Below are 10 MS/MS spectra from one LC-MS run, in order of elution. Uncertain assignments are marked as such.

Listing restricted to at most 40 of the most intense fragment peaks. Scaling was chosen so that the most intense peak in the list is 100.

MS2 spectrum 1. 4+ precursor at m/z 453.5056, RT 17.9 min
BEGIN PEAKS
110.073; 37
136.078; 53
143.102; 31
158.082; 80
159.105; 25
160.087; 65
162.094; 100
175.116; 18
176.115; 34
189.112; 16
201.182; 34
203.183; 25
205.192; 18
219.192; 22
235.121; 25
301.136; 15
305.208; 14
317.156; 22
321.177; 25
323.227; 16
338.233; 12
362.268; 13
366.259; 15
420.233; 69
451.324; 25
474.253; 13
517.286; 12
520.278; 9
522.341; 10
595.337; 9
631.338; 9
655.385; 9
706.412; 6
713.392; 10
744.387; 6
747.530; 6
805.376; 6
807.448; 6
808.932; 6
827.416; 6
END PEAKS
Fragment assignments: none made
Putative IDs: none found

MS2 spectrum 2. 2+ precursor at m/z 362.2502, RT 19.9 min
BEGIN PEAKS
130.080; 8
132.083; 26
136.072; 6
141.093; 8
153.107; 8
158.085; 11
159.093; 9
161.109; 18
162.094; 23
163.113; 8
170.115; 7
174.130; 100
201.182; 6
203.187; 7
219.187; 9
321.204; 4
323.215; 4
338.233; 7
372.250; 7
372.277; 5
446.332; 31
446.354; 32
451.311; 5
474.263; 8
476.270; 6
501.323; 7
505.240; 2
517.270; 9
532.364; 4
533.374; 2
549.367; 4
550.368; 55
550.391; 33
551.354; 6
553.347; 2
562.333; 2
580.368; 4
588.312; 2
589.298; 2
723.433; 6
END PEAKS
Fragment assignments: none made
Putative IDs: no peptide assigned

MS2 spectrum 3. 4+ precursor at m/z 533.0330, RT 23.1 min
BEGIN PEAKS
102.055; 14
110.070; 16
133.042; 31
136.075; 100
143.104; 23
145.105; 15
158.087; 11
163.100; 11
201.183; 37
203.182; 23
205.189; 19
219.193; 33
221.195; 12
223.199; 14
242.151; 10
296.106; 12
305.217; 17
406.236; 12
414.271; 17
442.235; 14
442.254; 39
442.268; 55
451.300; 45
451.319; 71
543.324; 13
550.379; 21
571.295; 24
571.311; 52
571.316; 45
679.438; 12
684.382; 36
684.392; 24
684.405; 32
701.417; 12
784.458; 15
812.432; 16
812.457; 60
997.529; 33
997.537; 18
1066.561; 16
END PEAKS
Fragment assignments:
451.319	y1
997.537	y5
543.324	b2
784.458	b4
110.070	imm. H
133.042	imm. C(cam)
Putative IDs:
- [iTRAQ8plex]-THLQSTC[Carbamidomethyl]GWRM[Oxidation]K[iTRAQ8plex] [0.35]
- another sequence or form [0.65]

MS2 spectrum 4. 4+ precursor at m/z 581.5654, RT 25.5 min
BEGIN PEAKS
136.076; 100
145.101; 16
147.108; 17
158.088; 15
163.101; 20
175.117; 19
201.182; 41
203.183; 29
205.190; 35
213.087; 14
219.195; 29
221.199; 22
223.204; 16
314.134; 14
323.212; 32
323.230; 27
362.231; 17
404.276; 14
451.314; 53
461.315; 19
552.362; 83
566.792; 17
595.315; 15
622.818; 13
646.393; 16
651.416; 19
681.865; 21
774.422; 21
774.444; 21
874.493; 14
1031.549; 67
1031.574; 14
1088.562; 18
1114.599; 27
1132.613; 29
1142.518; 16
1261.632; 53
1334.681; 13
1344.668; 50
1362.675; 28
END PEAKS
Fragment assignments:
451.314	y1
552.362	y2
461.315	b1
646.393	b3
774.444	b4
1031.549	b6
1132.613	b7
566.792	b7^2
1261.632	b8
1362.675	b9
1114.599	b7-18
622.818	b8-17^2
1344.668	b9-18
1334.681	a9
136.076	imm. Y
Putative IDs:
- [iTRAQ8plex]-RGQQQETETFYVTK[iTRAQ8plex] [0.98]

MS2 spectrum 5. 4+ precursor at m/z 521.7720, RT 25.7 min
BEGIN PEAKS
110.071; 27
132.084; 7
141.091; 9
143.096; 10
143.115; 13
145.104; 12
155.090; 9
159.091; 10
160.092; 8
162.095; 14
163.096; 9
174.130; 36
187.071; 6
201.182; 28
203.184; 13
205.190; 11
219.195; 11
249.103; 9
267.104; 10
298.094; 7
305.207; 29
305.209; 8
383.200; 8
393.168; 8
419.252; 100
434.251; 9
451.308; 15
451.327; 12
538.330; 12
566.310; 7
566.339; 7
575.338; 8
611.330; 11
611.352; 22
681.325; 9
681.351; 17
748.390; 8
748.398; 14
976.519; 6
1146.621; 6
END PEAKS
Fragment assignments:
451.327	y1
611.352	y2
748.398	y3
976.519	y5
1146.621	y7
419.252	b1
681.351	b3
538.330	a2
110.071	imm. H
Putative IDs:
- [iTRAQ8plex]-NFDQEGLVEHC[Carbamidomethyl]K[iTRAQ8plex] [0.85]
- another sequence or form [0.15]

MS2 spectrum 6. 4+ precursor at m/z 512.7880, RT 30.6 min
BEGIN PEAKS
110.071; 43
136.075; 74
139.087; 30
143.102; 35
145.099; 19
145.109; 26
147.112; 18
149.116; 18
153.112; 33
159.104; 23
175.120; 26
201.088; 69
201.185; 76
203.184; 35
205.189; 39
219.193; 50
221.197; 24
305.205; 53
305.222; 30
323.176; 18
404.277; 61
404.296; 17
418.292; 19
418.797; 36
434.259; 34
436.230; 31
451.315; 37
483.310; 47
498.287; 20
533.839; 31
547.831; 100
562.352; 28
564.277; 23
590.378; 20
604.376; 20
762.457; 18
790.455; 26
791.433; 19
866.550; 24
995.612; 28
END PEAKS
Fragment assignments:
175.120	y1
436.230	y3
791.433	y6
434.259	b1
866.550	b2
995.612	b3
136.075	imm. Y
Putative IDs:
- [iTRAQ8plex]-EK[iTRAQ8plex]EYVNIQNFR [0.40]
- another sequence or form [0.60]

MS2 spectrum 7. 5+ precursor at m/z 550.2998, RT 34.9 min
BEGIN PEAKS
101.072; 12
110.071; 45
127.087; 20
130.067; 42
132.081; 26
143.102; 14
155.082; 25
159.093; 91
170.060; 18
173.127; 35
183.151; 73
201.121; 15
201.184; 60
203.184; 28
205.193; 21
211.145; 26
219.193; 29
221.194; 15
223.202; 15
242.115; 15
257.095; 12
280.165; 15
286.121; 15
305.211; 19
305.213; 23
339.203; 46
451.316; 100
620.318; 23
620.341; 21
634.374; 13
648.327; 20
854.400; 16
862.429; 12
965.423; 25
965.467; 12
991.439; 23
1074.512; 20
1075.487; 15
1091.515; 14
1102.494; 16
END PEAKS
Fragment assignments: none made
Putative IDs: not identified

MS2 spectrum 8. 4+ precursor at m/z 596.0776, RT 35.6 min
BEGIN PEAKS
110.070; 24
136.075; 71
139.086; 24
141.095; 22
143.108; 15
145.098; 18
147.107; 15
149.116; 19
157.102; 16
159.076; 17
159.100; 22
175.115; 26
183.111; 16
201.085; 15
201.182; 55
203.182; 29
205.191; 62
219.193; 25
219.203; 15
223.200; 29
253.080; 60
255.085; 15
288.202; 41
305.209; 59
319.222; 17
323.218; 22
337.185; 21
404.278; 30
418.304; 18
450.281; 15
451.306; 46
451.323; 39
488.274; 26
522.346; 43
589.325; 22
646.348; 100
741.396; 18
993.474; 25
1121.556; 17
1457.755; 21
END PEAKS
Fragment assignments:
451.323	y1
110.070	imm. H
Putative IDs:
- [Acetyl]-NQELLVWVIIPSAHQC[Carbamidomethyl]K[iTRAQ8plex] [0.35]
- another sequence or form [0.65]

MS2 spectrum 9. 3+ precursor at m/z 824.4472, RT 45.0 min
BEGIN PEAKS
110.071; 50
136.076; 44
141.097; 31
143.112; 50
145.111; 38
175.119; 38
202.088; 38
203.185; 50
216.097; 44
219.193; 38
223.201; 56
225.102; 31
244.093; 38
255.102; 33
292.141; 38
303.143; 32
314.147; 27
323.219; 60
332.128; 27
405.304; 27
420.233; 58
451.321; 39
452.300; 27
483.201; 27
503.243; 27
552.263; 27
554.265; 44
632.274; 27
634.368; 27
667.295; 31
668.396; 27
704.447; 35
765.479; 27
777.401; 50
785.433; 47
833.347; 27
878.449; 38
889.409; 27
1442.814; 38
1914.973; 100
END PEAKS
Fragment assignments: none made
Putative IDs: unassigned

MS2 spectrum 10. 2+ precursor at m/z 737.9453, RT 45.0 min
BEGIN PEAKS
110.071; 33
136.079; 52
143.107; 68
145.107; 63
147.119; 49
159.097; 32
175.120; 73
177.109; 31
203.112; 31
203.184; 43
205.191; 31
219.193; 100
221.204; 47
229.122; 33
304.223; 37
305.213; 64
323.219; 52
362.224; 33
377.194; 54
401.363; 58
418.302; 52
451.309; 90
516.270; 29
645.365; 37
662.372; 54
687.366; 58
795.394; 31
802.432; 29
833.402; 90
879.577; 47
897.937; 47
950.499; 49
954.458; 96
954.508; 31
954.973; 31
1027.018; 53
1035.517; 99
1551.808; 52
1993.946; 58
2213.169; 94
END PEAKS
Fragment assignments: none made
Putative IDs: no reliable match

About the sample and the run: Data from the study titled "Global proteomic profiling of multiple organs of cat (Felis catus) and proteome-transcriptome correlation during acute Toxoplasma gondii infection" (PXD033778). In terms of species, the sample is from Felis catus. Sample details: time: 7 days post-infection. Protein digestion was performed with trypsin. The peptides were measured on TripleTOF 5600.